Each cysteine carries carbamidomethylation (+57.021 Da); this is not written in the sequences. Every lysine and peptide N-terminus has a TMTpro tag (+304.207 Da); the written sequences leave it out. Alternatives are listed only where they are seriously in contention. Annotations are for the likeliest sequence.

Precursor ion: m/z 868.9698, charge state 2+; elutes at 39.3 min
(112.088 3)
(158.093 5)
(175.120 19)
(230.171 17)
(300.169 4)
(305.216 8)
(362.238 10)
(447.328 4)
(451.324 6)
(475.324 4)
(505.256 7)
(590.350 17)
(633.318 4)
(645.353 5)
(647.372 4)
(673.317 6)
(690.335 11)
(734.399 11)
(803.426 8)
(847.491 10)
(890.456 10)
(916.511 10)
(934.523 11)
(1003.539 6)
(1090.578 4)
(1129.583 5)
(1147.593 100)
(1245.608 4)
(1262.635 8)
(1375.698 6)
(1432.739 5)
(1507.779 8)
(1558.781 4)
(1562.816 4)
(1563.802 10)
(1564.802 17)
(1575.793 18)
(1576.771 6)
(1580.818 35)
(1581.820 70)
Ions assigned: y1 +R 175.12 | y5 505.26 | y6 +Q 633.32 | y7 +G 690.34 | y8 +I 803.43 | y9 +S 890.46 | y10 +L 1003.54 | y11 +S 1090.58 | y12 +G 1147.59 | y13 +D 1262.64 | y14 +L 1375.70 | b1 +G 362.24 | b2 +L 475.32 | b3 +D 590.35 | b4 +G 647.37 | b5 +S 734.40 | b6 +L 847.49 | b7 +S 934.52 | b14 1562.82 | y1-17 158.09 | y3-17 300.17 | y7-17 673.32 | y12-18 1129.58 | y13-17 1245.61 | b7-18 916.51 | a2 447.33 | immonium R-17 112.09 | cleaved tag 305.22
Proposed sequence: GLDGSLSIGQGMAAR
Confidence: near certain, 99%
Other candidates: none
Modified residues: only the fixed ones | Theoretical neutral mass: 1735.9212 Da | Mass error: +2.2 ppm | Neutral mass: 1735.925 Da | Stretches of unproven order: G11-A14

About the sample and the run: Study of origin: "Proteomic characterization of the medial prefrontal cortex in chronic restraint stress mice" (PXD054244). Species of origin: Mus musculus. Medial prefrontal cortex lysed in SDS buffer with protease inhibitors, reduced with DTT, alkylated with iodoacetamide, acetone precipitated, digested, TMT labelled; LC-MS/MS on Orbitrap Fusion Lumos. Recorded for this sample: material: medial prefrontal cortex. Protein cleavage by trypsin. The instrument used was Orbitrap Fusion Lumos.